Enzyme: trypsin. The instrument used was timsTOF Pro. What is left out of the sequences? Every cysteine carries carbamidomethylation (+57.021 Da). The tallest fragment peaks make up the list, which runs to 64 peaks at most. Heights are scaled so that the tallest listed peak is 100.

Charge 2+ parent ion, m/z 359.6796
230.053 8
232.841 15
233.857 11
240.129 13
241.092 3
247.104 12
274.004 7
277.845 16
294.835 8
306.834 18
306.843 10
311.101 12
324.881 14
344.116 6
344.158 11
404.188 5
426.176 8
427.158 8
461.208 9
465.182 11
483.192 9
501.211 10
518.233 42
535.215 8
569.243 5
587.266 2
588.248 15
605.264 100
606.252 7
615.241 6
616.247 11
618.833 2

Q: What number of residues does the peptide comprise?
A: Its length is 8 residues.

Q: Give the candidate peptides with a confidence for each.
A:
#1 LSGGGGDR: secure, 99%

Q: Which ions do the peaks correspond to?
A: {"y4": 404.188, "y5 +G": 461.208, "y6 +G": 518.233, "y7 +S": 605.264, "y6-NH3": 501.211, "y7-NH3": 588.248}

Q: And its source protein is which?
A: TonB accessory protein exbD (exbD, A0A0H3C9Q8), residues 5 to 12.

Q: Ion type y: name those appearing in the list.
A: y4, y5, y6 and y7.

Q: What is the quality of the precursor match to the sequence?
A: +5.7 ppm, based on a calculated m/z of 359.6776.

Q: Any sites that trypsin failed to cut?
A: None were missed.